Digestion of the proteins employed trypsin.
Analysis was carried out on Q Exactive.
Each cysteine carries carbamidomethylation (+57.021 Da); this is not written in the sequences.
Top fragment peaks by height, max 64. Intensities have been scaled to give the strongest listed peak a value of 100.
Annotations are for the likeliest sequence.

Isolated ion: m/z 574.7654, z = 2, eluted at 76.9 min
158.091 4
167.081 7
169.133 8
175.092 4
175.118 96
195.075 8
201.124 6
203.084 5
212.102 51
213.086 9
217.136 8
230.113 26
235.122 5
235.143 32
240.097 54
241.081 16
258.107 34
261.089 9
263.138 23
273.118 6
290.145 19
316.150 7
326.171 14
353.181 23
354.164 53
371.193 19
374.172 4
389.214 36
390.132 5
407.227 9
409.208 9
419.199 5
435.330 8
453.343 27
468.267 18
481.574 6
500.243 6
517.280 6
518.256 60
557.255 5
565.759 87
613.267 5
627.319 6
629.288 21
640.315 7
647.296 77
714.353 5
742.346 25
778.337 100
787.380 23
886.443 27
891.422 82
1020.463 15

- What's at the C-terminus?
  Arginine (R).

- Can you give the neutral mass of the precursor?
  1147.516 Da, the result of (m/z minus 1.00728) times 2.

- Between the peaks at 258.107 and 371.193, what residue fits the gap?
  The match is leucine or isoleucine (L/I): gap 113.086, residue mass 113.084.

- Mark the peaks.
  y1: 175.118
y2: 290.145
y3: 389.214
y4: 518.256
y5: 647.296
y6: 778.337
y7: 891.422
y8: 1020.463
b2: 258.107
b3: 371.193
y1-NH3: 158.091
y2-NH3: 273.118
y4-H2O: 500.243
y5-H2O: 629.288
b2-H2O: 240.097
b2-NH3: 241.081
b3-H2O: 353.181
b3-NH3: 354.164
b5-H2O: 613.267
a2: 230.113
p-H2O 2+: 565.759
int(ME): 261.089
int(ELM): 374.172
int(MEE): 390.132

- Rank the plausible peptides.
  QELMEEVDR
Match confidence: firm

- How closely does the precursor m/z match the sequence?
  Expected m/z 574.7662; deviation -1.5 ppm.

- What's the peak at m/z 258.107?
  What appears at m/z 258.107 is b2, namely the first 2 residues (QE), charge 1+.

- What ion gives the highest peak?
  The identity of the m/z 778.337 peak is y6: the last 6 residues (MEEVDR), charge 1+.